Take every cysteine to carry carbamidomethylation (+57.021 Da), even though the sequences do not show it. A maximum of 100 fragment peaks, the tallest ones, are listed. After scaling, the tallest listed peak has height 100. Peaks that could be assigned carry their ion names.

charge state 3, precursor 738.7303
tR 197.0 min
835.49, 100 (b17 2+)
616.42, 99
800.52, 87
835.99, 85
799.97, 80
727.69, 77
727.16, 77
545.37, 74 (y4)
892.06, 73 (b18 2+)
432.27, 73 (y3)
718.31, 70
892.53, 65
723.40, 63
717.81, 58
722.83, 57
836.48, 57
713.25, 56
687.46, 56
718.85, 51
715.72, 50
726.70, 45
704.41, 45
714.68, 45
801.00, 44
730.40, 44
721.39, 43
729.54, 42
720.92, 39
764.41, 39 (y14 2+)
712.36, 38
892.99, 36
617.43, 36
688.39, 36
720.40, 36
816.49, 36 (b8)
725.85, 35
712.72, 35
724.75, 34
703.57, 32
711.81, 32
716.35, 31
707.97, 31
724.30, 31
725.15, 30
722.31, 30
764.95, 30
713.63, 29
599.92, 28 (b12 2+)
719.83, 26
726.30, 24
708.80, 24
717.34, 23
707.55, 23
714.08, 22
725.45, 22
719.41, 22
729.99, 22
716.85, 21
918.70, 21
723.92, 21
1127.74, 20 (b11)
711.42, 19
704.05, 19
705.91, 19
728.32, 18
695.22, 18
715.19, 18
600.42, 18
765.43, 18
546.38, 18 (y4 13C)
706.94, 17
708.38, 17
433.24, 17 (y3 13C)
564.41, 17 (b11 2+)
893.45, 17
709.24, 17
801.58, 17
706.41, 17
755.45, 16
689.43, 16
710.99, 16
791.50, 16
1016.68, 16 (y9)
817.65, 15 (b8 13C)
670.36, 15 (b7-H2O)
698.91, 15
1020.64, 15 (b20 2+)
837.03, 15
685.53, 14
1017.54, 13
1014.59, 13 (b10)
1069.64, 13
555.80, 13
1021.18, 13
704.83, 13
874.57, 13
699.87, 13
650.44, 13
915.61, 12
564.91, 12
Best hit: IPSAVGYQPTLASDLGVLQER
ID confidence: 0.65
Observed mass: 2213.169 Da

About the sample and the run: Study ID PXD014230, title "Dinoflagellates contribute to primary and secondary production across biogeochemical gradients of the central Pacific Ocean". Metaproteomic study of protist (especially dinoflagellate) metabolism along a meridional transect of the central Pacific Ocean spanning oligotrophic to equatorial upwelling waters. Particulate biomass was collected by large-volume in situ pumps at several stations and depths from 20 to 1,900 m. Conditions of this sample: organism: marine plankton community; material: particulate biomass on filter; setting: 600 m depth; station: 5. Protease used: trypsin. Acquisition instrument: Orbitrap Fusion. The fragment scans are low resolution (about ±0.5 m/z).